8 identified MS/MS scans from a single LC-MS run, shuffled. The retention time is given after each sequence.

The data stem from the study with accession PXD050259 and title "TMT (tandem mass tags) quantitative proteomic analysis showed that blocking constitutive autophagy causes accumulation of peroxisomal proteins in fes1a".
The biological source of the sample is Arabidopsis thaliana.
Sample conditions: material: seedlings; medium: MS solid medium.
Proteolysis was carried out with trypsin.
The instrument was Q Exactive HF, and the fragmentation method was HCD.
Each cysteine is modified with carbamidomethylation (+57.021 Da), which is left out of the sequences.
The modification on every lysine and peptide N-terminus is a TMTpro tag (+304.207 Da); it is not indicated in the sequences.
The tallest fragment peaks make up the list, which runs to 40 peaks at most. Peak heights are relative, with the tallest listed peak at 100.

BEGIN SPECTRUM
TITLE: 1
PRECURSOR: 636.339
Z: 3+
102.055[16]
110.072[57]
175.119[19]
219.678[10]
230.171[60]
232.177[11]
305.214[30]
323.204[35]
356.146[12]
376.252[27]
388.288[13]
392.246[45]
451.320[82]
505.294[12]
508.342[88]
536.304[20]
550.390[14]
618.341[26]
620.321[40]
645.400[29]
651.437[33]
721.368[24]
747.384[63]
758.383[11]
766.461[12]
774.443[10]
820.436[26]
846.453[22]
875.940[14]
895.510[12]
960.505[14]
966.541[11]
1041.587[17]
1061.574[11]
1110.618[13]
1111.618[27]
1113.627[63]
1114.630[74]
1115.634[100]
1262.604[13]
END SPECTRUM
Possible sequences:
1. SPEEVTGEEHGK 99%
Fragment annotation:
508.34 → y(2)
451.32 → y(1)
747.38 → b(4)
110.07 → immonium H
392.25 → b(1)
323.20 → y(3)^2
305.21 → intact tag
645.40 → y(3)
618.34 → b(3)
846.45 → b(5)
102.06 → immonium E
960.51 → y(6)
1262.60 → b(9)
356.15 → int PEE
758.38 → y(11)^2
774.44 → y(4)
tR = 30.4 min

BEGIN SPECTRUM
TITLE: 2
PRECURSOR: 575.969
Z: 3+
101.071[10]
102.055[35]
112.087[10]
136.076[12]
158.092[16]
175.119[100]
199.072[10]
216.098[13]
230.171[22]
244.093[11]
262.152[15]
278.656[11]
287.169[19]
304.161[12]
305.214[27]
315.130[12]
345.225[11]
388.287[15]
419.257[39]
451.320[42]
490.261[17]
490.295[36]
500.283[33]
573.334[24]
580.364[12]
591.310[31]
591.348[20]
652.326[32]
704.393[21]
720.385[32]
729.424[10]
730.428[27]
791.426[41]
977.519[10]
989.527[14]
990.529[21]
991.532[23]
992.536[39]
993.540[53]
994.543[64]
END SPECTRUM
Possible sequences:
1. NATESQSLTSIDR 99%
Fragment annotation:
175.12 → y(1)
791.43 → y(7)
419.26 → b(1)
490.30 → b(2)
102.06 → immonium E
720.39 → b(4)
591.31 → y(5)
305.21 → intact tag
573.33 → b(3)-18
704.39 → y(6)
591.35 → b(3)
490.26 → y(4)
158.09 → y(1)-17
101.07 → immonium Q
112.09 → immonium R-17
tR = 40.5 min

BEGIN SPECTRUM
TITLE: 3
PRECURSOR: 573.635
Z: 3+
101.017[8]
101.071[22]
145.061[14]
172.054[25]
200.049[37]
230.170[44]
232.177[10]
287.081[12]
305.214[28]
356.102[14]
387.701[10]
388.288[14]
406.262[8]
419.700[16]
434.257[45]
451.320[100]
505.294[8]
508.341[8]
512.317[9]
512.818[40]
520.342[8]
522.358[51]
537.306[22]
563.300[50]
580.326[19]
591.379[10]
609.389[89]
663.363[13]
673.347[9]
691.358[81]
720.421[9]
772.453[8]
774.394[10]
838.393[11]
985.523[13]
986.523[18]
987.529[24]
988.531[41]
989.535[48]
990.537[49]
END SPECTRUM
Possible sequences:
1. EEQM(ox)SGQSAK 99%
Fragment annotation:
451.32 → y(1)
609.39 → y(3)
691.36 → b(3)
522.36 → y(2)
563.30 → b(2)
434.26 → b(1)
305.21 → intact tag
101.07 → immonium Q
145.06 → int SG
663.36 → a(3)
838.39 → b(4)
774.39 → b(4)-64
591.38 → y(3)-18
720.42 → y(4)-17
673.35 → b(3)-18
406.26 → a(1)
tR = 18.8 min

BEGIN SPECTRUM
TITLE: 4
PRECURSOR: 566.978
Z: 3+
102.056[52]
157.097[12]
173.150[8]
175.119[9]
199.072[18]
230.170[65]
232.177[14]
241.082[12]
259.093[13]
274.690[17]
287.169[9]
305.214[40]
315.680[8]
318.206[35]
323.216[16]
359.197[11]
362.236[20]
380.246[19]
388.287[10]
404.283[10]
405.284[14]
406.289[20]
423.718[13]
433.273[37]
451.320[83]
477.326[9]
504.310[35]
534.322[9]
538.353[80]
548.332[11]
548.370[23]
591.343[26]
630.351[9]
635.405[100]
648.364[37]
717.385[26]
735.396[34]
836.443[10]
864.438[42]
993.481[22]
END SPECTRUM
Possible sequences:
1. QASGSEEAPSK 99%
Fragment annotation:
635.41 → y(3)
451.32 → y(1)
538.35 → y(2)
102.06 → immonium E
864.44 → b(6)
305.21 → intact tag
433.27 → b(1)
648.36 → b(4)
504.31 → b(2)
318.21 → y(3)^2
735.40 → b(5)
591.34 → b(3)
717.39 → b(5)-18
993.48 → b(7)
259.09 → int EE
241.08 → int EE-18
836.44 → a(6)
630.35 → b(4)-18
tR = 24.8 min

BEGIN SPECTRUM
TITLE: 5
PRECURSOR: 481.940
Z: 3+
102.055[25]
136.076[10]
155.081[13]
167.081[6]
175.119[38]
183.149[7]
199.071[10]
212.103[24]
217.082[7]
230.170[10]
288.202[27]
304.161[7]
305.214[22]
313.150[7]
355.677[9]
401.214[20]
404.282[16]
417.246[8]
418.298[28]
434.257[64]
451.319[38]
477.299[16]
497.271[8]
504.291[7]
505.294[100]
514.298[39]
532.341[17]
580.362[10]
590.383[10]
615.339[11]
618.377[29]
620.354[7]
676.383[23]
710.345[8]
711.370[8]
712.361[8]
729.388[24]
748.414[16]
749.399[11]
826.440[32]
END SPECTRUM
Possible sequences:
1. EAIPNTPLER 99%
Fragment annotation:
505.29 → b(2)
434.26 → b(1)
514.30 → y(4)
175.12 → y(1)
826.44 → y(7)
618.38 → b(3)
102.06 → immonium E
212.10 → int PN
729.39 → y(6)
305.21 → intact tag
477.30 → a(2)
615.34 → y(5)
590.38 → a(3)
497.27 → y(4)-17
712.36 → y(6)-17
417.25 → y(3)
304.16 → y(2)
313.15 → int PNT
tR = 48.9 min

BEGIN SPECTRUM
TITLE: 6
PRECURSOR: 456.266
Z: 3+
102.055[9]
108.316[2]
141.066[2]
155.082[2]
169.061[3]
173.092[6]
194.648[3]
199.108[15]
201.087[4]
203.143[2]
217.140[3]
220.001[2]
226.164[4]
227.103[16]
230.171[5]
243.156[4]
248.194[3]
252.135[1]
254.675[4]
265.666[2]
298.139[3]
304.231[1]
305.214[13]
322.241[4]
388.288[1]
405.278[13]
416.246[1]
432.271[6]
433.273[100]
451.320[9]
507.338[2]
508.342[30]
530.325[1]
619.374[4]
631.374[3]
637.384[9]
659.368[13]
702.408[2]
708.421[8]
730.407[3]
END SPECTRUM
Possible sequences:
1. QPEAEGK 99%
Fragment annotation:
433.27 → b(1)
508.34 → y(2)
227.10 → int PE
199.11 → int PE-28
659.37 → b(3)
405.28 → a(1)
305.21 → intact tag
102.06 → immonium E
637.38 → y(3)
451.32 → y(1)
708.42 → y(4)
173.09 → int EA-28
226.16 → y(1)^2
254.68 → y(2)^2
619.37 → y(3)-18
201.09 → int EA
298.14 → int PEA
730.41 → b(4)
631.37 → a(3)
702.41 → a(4)
530.33 → b(2)
tR = 25.4 min

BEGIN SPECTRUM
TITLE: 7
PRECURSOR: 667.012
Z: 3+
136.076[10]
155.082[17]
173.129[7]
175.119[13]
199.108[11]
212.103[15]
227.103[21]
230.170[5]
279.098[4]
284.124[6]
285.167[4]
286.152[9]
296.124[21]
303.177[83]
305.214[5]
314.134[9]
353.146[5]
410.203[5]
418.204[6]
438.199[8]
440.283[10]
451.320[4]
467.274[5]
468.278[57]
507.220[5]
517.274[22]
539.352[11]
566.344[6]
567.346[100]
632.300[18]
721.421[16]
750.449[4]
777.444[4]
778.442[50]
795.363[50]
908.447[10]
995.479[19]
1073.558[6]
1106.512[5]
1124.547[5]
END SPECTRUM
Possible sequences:
1. YVPGGPESIYDVDQR 90%
Fragment annotation:
567.35 → b(2)
303.18 → y(2)
468.28 → b(1)
795.36 → y(6)
778.44 → b(5)
517.27 → y(4)
227.10 → int PE
296.12 → int PES-18
995.48 → y(8)
632.30 → y(5)
155.08 → int PG
721.42 → b(4)
212.10 → int PGG
175.12 → y(1)
539.35 → a(2)
199.11 → int PE-28
908.45 → y(7)
136.08 → immonium Y
440.28 → a(1)
286.15 → y(2)-17
314.13 → int PES
438.20 → int PGGPE
418.20 → y(3)
284.12 → int GPE
1073.56 → b(8)-18
305.21 → intact tag
1106.51 → y(9)-18
750.45 → a(5)
279.10 → int YD
285.17 → y(2)-18
tR = 64.9 min

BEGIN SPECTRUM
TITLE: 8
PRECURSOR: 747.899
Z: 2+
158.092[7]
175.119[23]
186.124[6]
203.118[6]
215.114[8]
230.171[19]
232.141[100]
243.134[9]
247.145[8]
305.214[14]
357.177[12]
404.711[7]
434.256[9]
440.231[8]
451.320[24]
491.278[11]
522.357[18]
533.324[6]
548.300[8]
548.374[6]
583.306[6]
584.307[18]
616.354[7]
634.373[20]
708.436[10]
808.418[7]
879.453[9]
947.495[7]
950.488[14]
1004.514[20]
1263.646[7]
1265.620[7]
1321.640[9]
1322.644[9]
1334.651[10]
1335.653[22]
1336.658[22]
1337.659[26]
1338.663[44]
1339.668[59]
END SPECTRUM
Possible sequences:
1. GEGPYAAVVDGR 99%
Fragment annotation:
232.14 → y(2)
175.12 → y(1)
1004.51 → y(10)
950.49 → b(7)
305.21 → intact tag
491.28 → b(2)
879.45 → b(6)
548.30 → b(3)
215.11 → y(2)-17
158.09 → y(1)-17
808.42 → b(5)
947.50 → y(9)
1263.65 → b(10)
tR = 49.9 min